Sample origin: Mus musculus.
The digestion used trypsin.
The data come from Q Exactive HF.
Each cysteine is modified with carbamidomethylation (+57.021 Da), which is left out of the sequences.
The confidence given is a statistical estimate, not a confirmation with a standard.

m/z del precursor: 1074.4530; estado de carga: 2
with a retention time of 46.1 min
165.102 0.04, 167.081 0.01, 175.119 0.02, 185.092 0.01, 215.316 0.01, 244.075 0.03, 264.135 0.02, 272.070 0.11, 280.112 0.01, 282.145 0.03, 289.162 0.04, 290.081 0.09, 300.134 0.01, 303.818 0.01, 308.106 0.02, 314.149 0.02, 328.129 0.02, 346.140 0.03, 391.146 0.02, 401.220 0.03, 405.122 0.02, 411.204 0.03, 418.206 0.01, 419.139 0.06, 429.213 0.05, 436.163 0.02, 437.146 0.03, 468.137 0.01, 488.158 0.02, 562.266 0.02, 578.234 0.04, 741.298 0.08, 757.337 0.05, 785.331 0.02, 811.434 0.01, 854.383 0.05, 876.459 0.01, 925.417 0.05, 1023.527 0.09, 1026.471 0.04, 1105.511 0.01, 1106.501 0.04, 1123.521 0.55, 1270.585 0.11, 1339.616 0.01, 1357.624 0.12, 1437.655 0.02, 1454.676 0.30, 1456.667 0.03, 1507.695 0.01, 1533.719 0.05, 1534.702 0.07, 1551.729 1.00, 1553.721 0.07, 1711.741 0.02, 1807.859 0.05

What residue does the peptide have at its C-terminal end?
R, that is, arginine.

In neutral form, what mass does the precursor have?
By the relation M = (m/z − 1.00728) × 2, M is 2146.891 Da.

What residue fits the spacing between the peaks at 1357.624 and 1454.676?
A residue mass of 97.053, that of proline (P), matches the observed gap of 97.052.

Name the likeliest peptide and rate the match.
{"ECFCPPSFPTALYCENR": 0.99}

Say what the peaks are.
internal-PS-H2O	167.081
y1	175.119
internal-PS	185.092
internal-PPS-H2O	264.135
b2-H2O	272.070
internal-CF-CO	280.112
internal-PPS	282.145
y2	289.162
b2	290.081
internal-CF	308.106
y3	418.206
b3-H2O	419.139
internal-PPSF	429.213
b3	437.146
internal-CFC	468.137
y9^2+	562.266
y4	578.234
y5	741.298
y6	854.383
y7	925.417
y8	1026.471
y9-H2O	1105.511
y9-NH3	1106.501
y9	1123.521
y10	1270.585
y11-H2O	1339.616
y11	1357.624
y12-NH3	1437.655
y12	1454.676
y13-H2O	1533.719
y13-NH3	1534.702
y13	1551.729
y14	1711.741

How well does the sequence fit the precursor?
The m/z calculates to 1074.4528, so the error is +0.2 ppm.